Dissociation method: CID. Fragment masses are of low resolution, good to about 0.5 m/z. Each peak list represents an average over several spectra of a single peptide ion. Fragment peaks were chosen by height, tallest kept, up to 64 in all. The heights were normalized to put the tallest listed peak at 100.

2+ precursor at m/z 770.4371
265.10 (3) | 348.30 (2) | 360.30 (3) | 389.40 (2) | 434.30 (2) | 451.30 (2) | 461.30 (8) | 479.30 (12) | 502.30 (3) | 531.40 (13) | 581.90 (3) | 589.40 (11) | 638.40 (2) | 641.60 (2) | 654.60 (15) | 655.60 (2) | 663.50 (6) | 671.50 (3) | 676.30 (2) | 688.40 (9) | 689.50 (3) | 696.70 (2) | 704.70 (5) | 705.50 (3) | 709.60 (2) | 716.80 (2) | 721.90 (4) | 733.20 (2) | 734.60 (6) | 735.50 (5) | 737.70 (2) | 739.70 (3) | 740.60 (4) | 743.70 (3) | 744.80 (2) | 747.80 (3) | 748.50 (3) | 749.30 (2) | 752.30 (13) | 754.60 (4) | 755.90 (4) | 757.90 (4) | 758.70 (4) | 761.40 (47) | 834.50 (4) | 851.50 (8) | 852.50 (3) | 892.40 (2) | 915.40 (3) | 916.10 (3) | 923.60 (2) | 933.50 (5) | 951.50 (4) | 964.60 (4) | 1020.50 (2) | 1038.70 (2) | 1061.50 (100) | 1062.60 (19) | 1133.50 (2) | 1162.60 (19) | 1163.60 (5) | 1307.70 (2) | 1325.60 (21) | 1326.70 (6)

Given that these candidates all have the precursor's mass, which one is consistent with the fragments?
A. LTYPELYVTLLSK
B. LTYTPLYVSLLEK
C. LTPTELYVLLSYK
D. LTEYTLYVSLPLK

Answer: B
The number of matched b and y ions is 4 for A, 15 for B, 3 for C and 2 for D.

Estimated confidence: confident
Ions assigned: 389.40 [y3] | 502.30 [y4] | 589.40 [y5] | 688.40 [y6] | 851.50 [y7] | 964.60 [y8] | 1061.50 [y9] | 531.40 [y9++] | 1162.60 [y10] | 581.90 [y10++] | 1325.60 [y11] | 663.50 [y11++] | 479.30 [b4] | 951.50 [b8] | 1307.70 [y11-H2O] | 654.60 [y11-H2O++] | 360.30 [b3-H2O] | 461.30 [b4-H2O] | 933.50 [b8-H2O] | 1020.50 [b9-H2O] | 1133.50 [b10-H2O] | 451.30 [a4] | 761.40 [parent-H2O++] | 1062.60 [y9 isotope] | 1163.60 [y10 isotope] | 1326.70 [y11 isotope]